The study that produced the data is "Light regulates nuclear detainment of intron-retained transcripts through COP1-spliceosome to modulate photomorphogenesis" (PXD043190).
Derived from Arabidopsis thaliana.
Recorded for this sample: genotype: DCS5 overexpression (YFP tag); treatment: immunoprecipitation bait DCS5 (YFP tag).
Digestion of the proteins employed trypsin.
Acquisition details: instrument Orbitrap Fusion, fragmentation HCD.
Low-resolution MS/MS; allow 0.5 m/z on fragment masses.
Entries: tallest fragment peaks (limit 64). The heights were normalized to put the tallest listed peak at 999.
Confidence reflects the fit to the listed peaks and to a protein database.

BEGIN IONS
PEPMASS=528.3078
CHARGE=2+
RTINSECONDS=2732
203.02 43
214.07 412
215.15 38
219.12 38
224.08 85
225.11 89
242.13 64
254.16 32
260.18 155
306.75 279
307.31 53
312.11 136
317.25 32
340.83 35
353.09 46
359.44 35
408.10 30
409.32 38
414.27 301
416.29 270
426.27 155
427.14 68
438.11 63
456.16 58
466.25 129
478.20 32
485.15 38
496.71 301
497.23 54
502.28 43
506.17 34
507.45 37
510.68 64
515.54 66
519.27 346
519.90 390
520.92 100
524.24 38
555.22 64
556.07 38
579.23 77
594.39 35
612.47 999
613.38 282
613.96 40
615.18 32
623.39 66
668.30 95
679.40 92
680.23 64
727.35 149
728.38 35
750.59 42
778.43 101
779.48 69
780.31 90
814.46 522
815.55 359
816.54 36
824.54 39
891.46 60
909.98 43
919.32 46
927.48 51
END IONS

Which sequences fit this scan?
QISDPVGVIK [99%]

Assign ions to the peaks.
* 214.07 = a2
* 224.08 = b2-H2O
* 225.11 = b2-NH3
* 242.13 = b2
* 260.18 = y2
* 306.75 = y6 2+
* 312.11 = b3-NH3
* 416.29 = y4
* 426.27 = b4-H2O
* 519.27 = parent-H2O 2+
* 524.24 = b5-NH3
* 594.39 = y6-H2O
* 612.47 = y6
* 613.38 = y6 13C
* 623.39 = b6-NH3
* 679.40 = b7-H2O
* 727.35 = y7
* 728.38 = y7 13C
* 778.43 = b8-H2O
* 814.46 = y8
* 891.46 = b9-H2O
* 927.48 = y9